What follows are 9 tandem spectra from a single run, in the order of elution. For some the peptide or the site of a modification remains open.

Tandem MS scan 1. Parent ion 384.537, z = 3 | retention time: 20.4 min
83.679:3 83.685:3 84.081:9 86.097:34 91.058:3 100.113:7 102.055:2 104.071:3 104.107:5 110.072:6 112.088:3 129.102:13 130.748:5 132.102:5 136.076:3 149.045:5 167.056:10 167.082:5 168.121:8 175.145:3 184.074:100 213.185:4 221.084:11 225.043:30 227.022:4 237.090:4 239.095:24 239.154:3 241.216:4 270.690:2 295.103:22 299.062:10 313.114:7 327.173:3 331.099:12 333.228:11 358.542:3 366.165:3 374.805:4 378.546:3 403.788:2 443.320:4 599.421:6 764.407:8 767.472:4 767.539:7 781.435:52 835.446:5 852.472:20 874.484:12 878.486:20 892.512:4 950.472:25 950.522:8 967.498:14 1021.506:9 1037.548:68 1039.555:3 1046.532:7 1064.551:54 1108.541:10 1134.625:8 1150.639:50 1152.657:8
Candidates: none found

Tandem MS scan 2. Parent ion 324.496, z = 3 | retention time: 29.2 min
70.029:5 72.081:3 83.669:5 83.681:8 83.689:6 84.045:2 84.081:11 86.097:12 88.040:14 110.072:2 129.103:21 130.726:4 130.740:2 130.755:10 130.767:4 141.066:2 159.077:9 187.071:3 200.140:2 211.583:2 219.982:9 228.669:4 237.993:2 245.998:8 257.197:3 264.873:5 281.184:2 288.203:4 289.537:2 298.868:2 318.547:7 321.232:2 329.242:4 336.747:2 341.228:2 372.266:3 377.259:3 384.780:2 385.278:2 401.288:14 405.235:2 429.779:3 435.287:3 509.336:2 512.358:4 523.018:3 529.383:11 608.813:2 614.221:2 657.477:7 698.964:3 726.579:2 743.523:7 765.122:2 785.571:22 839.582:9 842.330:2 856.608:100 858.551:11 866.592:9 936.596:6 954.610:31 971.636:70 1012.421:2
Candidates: no reliable match

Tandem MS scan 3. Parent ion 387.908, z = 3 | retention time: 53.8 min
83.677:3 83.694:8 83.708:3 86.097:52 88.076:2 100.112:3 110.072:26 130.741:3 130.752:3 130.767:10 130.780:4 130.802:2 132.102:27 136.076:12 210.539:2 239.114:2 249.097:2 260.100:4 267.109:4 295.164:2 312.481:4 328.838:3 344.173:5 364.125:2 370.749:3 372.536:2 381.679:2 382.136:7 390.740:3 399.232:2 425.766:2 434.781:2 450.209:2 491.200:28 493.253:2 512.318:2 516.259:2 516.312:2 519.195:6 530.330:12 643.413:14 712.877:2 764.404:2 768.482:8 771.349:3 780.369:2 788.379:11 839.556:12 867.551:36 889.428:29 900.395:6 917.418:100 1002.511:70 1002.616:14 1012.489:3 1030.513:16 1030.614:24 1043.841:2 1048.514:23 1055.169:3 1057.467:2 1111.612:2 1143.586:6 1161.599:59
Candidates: unassigned
Some peaks fit a peptide that may have been co-isolated: HEDHLRELL (3+), giving y(1) 132.102, b(2) 267.109, b(3) 382.136, b(4) 519.195, y(4) 530.330, y(5) 643.413, b(6) 788.379, b(7) 917.418, b(8) 1030.513

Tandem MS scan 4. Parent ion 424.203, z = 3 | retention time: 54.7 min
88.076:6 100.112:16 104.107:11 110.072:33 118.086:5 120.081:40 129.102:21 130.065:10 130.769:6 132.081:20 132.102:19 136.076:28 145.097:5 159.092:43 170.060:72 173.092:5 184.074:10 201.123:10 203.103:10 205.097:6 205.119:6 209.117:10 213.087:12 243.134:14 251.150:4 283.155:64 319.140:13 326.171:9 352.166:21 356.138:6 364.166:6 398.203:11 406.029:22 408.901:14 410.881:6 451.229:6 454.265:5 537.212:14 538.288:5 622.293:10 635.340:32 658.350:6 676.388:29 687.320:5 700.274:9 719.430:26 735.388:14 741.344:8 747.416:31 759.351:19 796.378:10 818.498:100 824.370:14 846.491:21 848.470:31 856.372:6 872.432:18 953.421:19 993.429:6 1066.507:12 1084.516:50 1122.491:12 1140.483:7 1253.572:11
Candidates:
* WPDLHSHHEL - 99%
Peak identities:
- 132.102: y(1)
- 398.203: y(3)
- 622.293: y(5)
- 759.351: y(6)
- 872.432: y(7)
- 1084.516: y(9)
- 243.134: y(2)-H2O
- 741.344: y(6)-H2O
- 1066.507: y(9)-H2O
- 326.171: internal-PDL
- 687.320: internal-PDLHSH
- 110.072: immonium H
- 159.092: immonium W

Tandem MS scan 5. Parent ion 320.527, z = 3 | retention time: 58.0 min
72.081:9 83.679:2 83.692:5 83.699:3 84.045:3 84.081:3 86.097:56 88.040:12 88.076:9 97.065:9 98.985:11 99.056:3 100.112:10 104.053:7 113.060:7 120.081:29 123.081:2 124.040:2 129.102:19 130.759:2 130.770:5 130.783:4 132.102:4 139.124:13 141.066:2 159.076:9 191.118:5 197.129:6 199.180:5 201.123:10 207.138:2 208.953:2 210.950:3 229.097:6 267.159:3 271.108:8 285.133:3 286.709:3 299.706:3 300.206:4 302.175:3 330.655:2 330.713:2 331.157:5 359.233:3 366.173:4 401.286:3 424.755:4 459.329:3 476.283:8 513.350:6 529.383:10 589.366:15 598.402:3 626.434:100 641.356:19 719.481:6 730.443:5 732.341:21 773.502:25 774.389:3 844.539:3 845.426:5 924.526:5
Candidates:
* DAFPKRIL - 98%
Peak identities:
- 132.102: y(1)
- 401.286: y(3)
- 529.383: y(4)
- 626.434: y(5)
- 773.502: y(6)
- 844.539: y(7)
- 88.040: a(1)
- 159.076: a(2)
- 84.081: immonium K-NH3
- 86.097: immonium L/I
- 120.081: immonium F

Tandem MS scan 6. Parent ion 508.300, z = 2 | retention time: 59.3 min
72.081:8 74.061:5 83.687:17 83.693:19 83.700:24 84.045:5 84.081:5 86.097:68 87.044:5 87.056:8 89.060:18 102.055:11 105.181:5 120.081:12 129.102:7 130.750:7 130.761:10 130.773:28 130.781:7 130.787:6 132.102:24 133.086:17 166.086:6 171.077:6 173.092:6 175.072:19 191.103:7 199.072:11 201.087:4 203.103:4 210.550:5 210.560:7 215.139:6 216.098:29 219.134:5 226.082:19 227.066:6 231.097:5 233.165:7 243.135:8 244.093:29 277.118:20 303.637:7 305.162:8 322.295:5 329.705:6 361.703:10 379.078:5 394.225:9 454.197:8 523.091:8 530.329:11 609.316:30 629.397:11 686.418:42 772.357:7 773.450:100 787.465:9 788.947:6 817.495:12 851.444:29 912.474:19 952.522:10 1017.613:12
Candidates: unassigned
Some peaks fit a peptide that may have been co-isolated: NESGVRELL (2+), giving y(1) 132.102, b(2) 244.093, y(4) 530.329, y(5) 629.397, y(6) 686.418, b(7) 772.357, y(7) 773.450

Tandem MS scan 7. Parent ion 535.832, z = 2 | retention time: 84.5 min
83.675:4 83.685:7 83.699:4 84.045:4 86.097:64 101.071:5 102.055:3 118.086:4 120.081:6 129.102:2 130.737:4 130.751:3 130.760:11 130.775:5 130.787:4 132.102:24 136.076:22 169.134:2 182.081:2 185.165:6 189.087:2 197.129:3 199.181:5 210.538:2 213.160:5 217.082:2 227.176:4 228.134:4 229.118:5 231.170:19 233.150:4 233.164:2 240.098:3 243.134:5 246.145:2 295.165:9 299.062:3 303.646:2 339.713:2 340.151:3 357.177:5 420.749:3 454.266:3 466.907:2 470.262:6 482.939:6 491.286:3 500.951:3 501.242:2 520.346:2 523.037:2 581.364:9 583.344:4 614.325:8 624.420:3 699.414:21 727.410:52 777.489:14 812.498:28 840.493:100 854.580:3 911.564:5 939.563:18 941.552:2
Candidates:
* SEQRLLIVL - 95%
Peak identities:
- 132.102: y(1)
- 231.170: y(2)
- 854.580: y(7)
- 217.082: b(2)
- 501.242: b(4)
- 614.325: b(5)
- 727.410: b(6)
- 840.493: b(7)
- 420.749: b(7)(2+)
- 939.563: b(8)
- 213.160: y(2)-H2O
- 189.087: a(2)
- 699.414: a(6)
- 812.498: a(7)
- 911.564: a(8)
- 199.181: internal-LL-CO
- 227.176: internal-LL
- 84.045: immonium E-H2O
- 86.097: immonium L/I
- 101.071: immonium Q
- 102.055: immonium E

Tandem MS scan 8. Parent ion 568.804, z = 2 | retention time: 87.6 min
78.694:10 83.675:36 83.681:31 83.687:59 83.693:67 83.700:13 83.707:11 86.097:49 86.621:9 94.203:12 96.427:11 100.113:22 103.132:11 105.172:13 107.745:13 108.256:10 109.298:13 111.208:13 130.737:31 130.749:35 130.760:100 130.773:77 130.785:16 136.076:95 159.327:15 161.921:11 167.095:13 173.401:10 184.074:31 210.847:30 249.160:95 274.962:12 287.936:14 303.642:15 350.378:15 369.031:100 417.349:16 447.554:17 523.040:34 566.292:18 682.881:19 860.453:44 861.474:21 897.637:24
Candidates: no confident match

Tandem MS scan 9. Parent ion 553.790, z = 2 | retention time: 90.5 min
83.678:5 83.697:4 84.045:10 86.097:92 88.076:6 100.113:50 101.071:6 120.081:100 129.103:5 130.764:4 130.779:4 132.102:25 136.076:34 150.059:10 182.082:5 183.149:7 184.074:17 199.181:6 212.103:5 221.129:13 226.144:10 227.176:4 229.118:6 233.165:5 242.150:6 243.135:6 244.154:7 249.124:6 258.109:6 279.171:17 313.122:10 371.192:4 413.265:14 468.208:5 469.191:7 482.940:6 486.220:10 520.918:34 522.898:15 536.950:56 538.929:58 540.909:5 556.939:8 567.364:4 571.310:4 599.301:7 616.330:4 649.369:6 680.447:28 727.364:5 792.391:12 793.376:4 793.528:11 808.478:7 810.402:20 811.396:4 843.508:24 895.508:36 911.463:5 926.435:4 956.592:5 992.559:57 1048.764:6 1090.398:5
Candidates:
* QEIDLQTFL - 98%
Peak identities:
- 132.102: y(1)
- 279.171: y(2)
- 258.109: b(2)
- 371.192: b(3)
- 486.220: b(4)
- 599.301: b(5)
- 727.364: b(6)
- 468.208: b(4)-H2O
- 469.191: b(4)-NH3
- 810.402: b(7)-H2O
- 101.071: a(1)
- 571.310: a(5)
- 84.045: immonium E-H2O
- 86.097: immonium L/I
- 120.081: immonium F
Looks chimeric with: LPSLRILYM (2+), giving y(1) 150.059, y(2) 313.122, b(5) 567.364, b(6) 680.447, b(7) 793.528, y(6) 808.478, y(7) 895.508, b(8) 956.592, y(8) 992.559

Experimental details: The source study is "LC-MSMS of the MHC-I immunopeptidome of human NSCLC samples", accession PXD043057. The biological material was derived from Homo sapiens. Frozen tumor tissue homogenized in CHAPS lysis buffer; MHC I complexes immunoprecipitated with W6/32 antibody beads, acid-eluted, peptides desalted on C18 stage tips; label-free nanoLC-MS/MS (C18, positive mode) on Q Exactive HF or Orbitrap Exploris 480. Conditions of this sample: material: lung tumor tissue; clinical group: non-small cell lung carcinoma; extract: MHC class I immunoprecipitation (W6/32), eluted peptides. There was no protease digestion in this experiment.